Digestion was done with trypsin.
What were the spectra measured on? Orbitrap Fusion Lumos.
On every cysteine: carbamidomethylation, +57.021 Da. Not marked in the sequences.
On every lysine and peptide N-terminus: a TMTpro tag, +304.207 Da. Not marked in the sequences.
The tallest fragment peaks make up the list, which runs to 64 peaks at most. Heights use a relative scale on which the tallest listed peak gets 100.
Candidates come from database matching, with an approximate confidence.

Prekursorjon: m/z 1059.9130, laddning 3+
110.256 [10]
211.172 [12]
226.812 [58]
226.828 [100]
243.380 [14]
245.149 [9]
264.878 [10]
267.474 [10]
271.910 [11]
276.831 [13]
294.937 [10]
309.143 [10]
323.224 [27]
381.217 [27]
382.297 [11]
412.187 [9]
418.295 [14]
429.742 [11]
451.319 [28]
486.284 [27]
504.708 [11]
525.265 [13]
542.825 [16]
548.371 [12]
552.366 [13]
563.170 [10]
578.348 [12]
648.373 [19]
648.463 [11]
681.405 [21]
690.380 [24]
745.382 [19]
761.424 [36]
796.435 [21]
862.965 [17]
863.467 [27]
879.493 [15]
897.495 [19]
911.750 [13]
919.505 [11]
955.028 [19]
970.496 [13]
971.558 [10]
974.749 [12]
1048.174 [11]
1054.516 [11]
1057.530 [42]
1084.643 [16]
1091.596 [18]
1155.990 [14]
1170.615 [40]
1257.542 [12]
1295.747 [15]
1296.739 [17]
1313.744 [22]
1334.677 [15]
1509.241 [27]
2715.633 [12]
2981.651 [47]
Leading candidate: TFHAPLIAGTPGQELAVISSSDETK - very strong, 99%
Theoretical neutral mass: 3176.7214 Da
Intensity explained: 43%
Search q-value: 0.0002
Measured neutral mass: 3176.717 Da
Residues whose order the peaks leave open: T1-A4, G9-T10, P11-E14
Peak identities: 1057.530 -> y7, 1170.615 -> y8, 761.424 -> b4, 451.319 -> y1, 486.284 -> b6++, 381.217 -> b4++, 863.467 -> b14++ isotope, 1313.744 -> b10, 796.435 -> y4, 681.405 -> y3, 955.028 -> b16++, 648.373 -> b10-H2O++, 1296.739 -> b10-H2O isotope, 862.965 -> b14++, 1084.643 -> b7, 542.825 -> b7++, 1295.747 -> b10-H2O, 552.366 -> y2, 970.496 -> y6, 525.265 -> int(PGQEL), 578.348 -> b8++, 429.742 -> b5++, 919.505 -> b15++, 971.558 -> b6